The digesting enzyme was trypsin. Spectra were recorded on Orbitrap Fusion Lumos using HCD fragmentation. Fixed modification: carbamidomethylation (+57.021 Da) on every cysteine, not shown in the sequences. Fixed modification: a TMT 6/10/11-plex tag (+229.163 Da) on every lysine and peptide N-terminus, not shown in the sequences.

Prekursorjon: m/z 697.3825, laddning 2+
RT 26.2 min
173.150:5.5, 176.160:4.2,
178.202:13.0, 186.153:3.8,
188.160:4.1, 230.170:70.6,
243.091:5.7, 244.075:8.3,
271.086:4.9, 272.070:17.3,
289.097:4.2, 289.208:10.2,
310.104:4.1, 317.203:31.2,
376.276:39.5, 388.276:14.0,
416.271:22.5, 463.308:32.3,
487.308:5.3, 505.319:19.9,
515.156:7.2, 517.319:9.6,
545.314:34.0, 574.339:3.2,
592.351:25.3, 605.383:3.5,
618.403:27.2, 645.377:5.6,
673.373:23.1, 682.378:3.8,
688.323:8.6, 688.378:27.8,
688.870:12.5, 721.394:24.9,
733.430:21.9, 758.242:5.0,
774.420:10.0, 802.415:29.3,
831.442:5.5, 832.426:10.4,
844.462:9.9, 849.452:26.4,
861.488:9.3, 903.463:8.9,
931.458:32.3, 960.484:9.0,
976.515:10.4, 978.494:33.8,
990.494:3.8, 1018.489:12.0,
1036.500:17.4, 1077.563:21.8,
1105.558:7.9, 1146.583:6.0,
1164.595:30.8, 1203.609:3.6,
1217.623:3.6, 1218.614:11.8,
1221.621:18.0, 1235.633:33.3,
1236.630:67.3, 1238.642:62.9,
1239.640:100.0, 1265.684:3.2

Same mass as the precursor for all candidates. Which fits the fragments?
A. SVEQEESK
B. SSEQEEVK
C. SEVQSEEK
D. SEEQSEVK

Candidate A, SVEQEESK.

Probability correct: 0.99
Interpreted peaks: intact tag 230.170; a1 289.208; b1 317.203; y1 376.276; a2 388.276; b2 416.271; y2 463.308; a3 517.319; b3 545.314; y3-H2O 574.339; y3 592.351; a4 645.377; b4 673.373; p-H2O^2 688.378; p-NH3^2 688.870; y4 721.394; a5 774.420; b5 802.415; y5-H2O 831.442; y5-NH3 832.426; y5 849.452; a6 903.463; b6 931.458; y6-H2O 960.484; y6 978.494; a7 990.494; b7 1018.489; y7 1077.563